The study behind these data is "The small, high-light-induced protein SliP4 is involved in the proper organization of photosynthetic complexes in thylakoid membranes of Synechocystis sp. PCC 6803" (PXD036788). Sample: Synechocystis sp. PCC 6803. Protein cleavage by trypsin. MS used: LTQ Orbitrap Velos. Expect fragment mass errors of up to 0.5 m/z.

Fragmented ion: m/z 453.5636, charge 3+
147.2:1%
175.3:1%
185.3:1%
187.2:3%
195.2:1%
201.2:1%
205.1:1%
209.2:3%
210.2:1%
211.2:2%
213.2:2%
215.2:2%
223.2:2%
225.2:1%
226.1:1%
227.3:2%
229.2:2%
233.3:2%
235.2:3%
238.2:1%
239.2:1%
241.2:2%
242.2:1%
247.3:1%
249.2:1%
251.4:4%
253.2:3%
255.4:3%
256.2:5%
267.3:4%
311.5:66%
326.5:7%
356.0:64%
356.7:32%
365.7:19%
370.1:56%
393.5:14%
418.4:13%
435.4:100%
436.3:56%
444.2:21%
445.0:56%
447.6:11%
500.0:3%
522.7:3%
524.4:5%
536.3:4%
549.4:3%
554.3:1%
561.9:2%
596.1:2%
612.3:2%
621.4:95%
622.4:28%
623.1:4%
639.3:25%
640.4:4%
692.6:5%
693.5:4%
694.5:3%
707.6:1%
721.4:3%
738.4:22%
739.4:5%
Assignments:
524.4	y4
621.4	y5 +P
311.5	y5++
639.3	b5
738.4	b6 +V
370.1	b6++
418.4	b7++ +P
500.0	b8++ +Y
549.4	b9++ +V
447.6	precursor-H2O+++
622.4	y5 M+1
640.4	b5 M+1
739.4	b6 M+1
Proposed sequence: TNIM[+15.9949]YVPYVSR - medium
Precursor neutral mass: 1357.669 Da